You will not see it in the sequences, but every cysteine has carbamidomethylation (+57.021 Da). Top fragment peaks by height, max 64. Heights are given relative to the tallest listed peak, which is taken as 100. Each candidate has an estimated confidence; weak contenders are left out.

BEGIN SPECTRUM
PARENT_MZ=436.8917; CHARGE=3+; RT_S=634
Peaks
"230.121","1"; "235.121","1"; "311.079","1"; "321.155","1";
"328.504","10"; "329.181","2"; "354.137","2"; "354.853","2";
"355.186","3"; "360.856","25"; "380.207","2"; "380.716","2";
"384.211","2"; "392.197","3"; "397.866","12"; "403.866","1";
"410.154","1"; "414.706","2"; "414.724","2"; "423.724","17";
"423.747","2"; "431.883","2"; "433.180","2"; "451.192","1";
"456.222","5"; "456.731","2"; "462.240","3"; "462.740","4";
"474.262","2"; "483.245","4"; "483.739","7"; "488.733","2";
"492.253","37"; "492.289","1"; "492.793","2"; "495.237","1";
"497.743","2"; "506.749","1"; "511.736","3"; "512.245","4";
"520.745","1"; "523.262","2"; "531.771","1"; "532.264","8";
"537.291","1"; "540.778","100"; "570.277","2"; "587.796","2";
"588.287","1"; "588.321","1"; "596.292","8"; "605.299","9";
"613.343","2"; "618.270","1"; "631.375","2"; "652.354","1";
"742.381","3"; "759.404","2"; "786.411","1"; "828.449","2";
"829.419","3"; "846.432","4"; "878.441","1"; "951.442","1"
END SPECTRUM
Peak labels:
759.404 → y6
380.207 → y6 2+
846.432 → y7
423.724 → y7 2+
492.253 → y8 2+
328.504 → y8 3+
540.778 → y9 2+
360.856 → y9 3+
605.299 → y10 2+
403.866 → y10 3+
613.343 → y5-NH3
742.381 → y6-NH3
829.419 → y7-NH3
483.245 → y8-H2O 2+
483.739 → y8-NH3 2+
531.771 → y9-H2O 2+
532.264 → y9-NH3 2+
596.292 → y10-H2O 2+
354.137 → int HSE
451.192 → int EPHS
Rank 1: VEPHSEGLRER (prob. 0.99)
Share of listed intensity explained: 73%
Backbone bonds with an ion: 5 of 10
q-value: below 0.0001
Order taken from the database: E6-R11

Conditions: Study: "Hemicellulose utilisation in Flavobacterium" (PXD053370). Organism of origin: Flavobacterium sp. F52. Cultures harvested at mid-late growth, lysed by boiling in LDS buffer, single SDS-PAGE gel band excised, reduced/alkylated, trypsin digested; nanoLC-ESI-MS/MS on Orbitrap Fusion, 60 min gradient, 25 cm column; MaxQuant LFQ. Recorded for this sample: strain: DSM2064 (UW101); material: whole cells; medium: minimal A medium with xyloglucan. The enzyme used for digestion was trypsin. Run on Orbitrap Fusion.